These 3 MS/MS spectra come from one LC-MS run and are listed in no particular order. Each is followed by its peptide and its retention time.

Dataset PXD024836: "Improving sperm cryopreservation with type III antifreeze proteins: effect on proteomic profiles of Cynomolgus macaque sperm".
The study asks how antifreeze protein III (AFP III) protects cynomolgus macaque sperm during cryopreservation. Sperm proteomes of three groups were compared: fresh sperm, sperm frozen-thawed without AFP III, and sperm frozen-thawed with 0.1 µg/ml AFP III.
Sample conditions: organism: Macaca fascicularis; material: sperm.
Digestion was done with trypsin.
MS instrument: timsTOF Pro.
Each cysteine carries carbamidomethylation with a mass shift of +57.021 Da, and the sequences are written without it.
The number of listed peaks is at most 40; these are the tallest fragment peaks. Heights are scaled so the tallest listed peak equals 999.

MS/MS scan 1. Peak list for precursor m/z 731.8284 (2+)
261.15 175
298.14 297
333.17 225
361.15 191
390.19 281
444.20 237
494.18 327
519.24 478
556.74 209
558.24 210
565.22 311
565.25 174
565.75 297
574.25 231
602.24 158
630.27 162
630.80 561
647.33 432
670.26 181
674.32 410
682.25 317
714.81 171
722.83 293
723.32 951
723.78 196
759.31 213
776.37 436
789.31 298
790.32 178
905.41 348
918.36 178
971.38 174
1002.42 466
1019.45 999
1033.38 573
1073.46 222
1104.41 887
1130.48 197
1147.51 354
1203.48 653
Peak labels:
m/z 261.15: y2+
m/z 298.14: b3-H2O+
m/z 390.19: y3+
m/z 444.20: b4+
m/z 519.24: y4+
m/z 558.24: b5+
m/z 565.25: y9-H2O++
m/z 565.75: y9-NH3++
m/z 574.25: y9++
m/z 630.80: y10++
m/z 647.33: y5+
m/z 670.26: b6-NH3+
m/z 674.32: y11++
m/z 722.83: prec-H2O++
m/z 723.32: prec-NH3++
m/z 776.37: y6+
m/z 905.41: y7+
m/z 1002.42: y8-NH3+
m/z 1019.45: y8+
m/z 1073.46: b9+
m/z 1130.48: y9-NH3+
m/z 1147.51: y9+
Call: DSLQNEEKEENK
ID confidence: confident
Elution time: 5.4 minutes

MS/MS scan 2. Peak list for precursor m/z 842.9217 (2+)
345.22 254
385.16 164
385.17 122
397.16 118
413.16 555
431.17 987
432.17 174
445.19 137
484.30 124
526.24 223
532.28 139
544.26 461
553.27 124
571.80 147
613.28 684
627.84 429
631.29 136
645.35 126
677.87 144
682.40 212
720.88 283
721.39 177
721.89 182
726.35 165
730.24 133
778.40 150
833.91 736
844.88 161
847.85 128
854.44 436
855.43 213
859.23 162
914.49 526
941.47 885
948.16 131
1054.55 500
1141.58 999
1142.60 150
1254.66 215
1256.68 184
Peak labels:
m/z 345.22: y3+
m/z 413.16: b4-H2O+
m/z 431.17: b4+
m/z 526.24: b5-H2O+
m/z 544.26: b5+
m/z 613.28: b6-H2O+
m/z 627.84: y12++
m/z 631.29: b6+
m/z 682.40: y6+
m/z 720.88: y14++
m/z 778.40: y15++
m/z 833.91: prec-H2O++
m/z 854.44: y8+
m/z 941.47: y9+
m/z 1054.55: y10+
m/z 1141.58: y11+
m/z 1254.66: y12+
Call: EDSVISLSGDHSIIGR
ID confidence: confident
Elution time: 57.8 minutes

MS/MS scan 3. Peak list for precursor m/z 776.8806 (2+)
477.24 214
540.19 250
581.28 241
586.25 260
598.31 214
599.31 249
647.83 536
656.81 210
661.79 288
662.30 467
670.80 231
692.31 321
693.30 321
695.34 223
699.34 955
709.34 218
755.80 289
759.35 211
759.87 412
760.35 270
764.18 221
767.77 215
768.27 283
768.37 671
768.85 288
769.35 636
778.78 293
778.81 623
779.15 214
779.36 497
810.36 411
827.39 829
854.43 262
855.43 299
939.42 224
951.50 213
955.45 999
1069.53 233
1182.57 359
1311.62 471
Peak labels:
m/z 581.28: b5-NH3+
m/z 586.25: y5+
m/z 598.31: b5+
m/z 699.34: y6+
m/z 709.34: b6-NH3+
m/z 768.37: prec-NH3++
m/z 810.36: y7-NH3+
m/z 827.39: y7+
m/z 854.43: b7+
m/z 955.45: y8+
m/z 1182.57: y10+
m/z 1311.62: y11+
Call: LQENLQQLQHSTN
ID confidence: confident
Elution time: 19.3 minutes